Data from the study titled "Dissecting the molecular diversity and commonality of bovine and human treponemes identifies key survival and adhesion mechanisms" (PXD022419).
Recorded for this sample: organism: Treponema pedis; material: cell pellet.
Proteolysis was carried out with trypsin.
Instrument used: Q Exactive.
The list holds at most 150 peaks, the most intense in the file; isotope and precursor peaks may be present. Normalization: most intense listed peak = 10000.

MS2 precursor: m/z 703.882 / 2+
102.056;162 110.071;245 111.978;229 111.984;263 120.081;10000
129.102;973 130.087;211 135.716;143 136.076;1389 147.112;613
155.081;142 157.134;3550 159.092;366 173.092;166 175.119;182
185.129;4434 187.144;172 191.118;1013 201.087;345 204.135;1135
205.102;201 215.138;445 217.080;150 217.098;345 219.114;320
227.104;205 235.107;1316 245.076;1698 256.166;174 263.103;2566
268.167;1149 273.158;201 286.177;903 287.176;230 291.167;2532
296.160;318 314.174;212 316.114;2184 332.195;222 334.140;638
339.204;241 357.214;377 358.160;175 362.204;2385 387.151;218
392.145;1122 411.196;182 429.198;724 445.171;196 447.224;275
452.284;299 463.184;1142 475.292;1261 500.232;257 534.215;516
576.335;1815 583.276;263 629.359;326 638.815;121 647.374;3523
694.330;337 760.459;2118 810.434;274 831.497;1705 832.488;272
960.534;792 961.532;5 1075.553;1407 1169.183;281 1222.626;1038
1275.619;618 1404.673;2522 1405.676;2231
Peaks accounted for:
147.11	y1
204.14	y2
291.17	y3
362.20	y4
475.29	y5
576.34	y6
647.37	y7
760.46	y8
831.50	y9
960.53	y10
1075.55	y11
1222.63	y12
185.13	b2
332.20	b3
447.22	b4
129.10	y1-18
130.09	y1-17
273.16	y3-18
629.36	y7-18
638.82	y13-17^2
157.13	a2
155.08	internal AT-18
173.09	internal AT
187.14	internal TL-28
191.12	internal AF-28
201.09	internal EA
215.14	internal TL
217.08	internal DE-28
219.11	internal AF
235.11	internal FD-28
245.08	internal DE
256.17	internal AIA
263.10	internal FD
268.17	internal IAT-18
286.18	internal IAT
316.11	internal DEA
334.14	internal AFD
357.21	internal AIAT
392.15	internal FDE
429.20	internal DEAI
463.18	internal AFDE
102.06	immonium E
120.08	immonium F
961.53	y10 iso1
Suggested sequence: LAFDEAIATLASGK
How sure: 0.99
Close rivals: nothing close
Modifications: none | Chemical formula: C63H103N15O21 | Matched intensity: 81% | Bond coverage: 12 of 13 | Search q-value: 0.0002 | Protein: Peptidase M16 domain-containing protein (TPE_0594, S5ZSN0) | Measured neutral mass: 1405.749 Da | Residues whose order the peaks leave open: L1-A2